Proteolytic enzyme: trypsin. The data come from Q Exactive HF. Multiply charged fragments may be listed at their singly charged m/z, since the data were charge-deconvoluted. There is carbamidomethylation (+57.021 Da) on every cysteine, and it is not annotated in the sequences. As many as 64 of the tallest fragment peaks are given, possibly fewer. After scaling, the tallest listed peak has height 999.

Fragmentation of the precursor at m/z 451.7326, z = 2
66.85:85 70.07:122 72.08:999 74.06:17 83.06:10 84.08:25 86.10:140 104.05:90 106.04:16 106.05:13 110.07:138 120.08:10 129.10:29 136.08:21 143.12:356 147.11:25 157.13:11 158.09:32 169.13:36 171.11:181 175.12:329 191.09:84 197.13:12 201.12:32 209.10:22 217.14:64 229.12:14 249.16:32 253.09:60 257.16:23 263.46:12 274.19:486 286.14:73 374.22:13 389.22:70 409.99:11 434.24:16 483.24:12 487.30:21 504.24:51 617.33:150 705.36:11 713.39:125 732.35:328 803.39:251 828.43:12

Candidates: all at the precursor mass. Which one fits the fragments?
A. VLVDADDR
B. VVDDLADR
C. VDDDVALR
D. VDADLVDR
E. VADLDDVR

E. The b and y ions that match come to 2 for A, 2 for B, 2 for C, 5 for D and 9 for E.

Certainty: firm, 99%
Fragment assignments: {"imm. V": 72.08, "y2": 274.19, "a2": 143.12, "y1": 175.12, "y6": 732.35, "y7": 803.39, "b2": 171.11, "y5": 617.33, "imm. L/I": 86.10, "b3": 286.14, "y3": 389.22, "y4": 504.24, "y1-NH3": 158.09, "int(DL-CO)": 201.12, "y2-NH3": 257.16, "int(DL)": 229.12}